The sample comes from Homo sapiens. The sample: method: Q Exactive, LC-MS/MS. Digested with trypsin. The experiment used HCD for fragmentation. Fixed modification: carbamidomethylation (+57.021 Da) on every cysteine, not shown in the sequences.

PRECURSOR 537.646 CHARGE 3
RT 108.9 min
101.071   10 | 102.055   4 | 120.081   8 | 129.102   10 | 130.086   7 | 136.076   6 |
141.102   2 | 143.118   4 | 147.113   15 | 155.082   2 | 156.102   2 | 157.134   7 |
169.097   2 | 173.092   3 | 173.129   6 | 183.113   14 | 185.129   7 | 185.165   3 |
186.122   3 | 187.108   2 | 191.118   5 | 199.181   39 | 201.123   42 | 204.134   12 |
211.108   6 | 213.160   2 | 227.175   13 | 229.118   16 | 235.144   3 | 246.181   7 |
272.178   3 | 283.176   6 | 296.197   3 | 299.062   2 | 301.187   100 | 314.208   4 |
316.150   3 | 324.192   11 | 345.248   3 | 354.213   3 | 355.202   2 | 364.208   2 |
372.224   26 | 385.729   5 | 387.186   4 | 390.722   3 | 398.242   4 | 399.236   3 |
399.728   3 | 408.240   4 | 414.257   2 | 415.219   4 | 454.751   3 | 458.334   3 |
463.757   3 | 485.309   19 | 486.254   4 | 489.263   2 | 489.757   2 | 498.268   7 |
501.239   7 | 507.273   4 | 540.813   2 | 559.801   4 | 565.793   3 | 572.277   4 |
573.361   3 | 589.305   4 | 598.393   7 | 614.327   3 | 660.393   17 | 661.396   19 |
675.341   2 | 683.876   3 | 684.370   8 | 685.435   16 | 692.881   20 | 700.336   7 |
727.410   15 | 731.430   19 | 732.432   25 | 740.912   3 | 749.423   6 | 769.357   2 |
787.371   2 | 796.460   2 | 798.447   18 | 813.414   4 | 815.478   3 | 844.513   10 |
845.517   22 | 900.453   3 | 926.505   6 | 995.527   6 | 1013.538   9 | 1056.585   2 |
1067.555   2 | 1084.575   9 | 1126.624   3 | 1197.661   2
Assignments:
y1	147.113
y2	204.134
y3	301.187
y4	372.224
y5	485.309
y6	598.393
y13++	692.881
y14++	749.423
b2	227.175
b6	727.410
b6++	364.208
b7	798.447
b7++	399.728
b8	926.505
b8++	463.757
b9	1013.538
b9++	507.273
b10	1126.624
y1-H2O	129.102
y1-NH3	130.086
y2-H2O	186.122
y2-NH3	187.108
y3-H2O	283.176
y4-H2O	354.213
y4-NH3	355.202
y8-NH3	796.460
y8-H2O++	398.242
y13-H2O++	683.876
y13-NH3++	684.370
y14-NH3++	740.912
b7-H2O++	390.722
b8-H2O++	454.751
b9-H2O	995.527
b9-H2O++	498.268
a2	199.181
internal AP-CO	141.102
internal PG	155.082
internal LA-CO	157.134
internal AP	169.097
internal SL-CO	173.129
internal SL-H2O	183.113
internal LA	185.129
internal SL	201.123
internal SLL-H2O	296.197
internal SLL	314.208
internal TRQD	501.239
immonium Q	101.071
Interpretation: LLTRQDAQSLLAPGK
Confidence: 0.99
Calculated monoisotopic mass: 1609.9152 Da
Cleavages seen: 11 of 14
Protein: Alpha-aminoadipic semialdehyde synthase, mitochondrial (AASS, Q9UDR5)
Protein positions: 319-333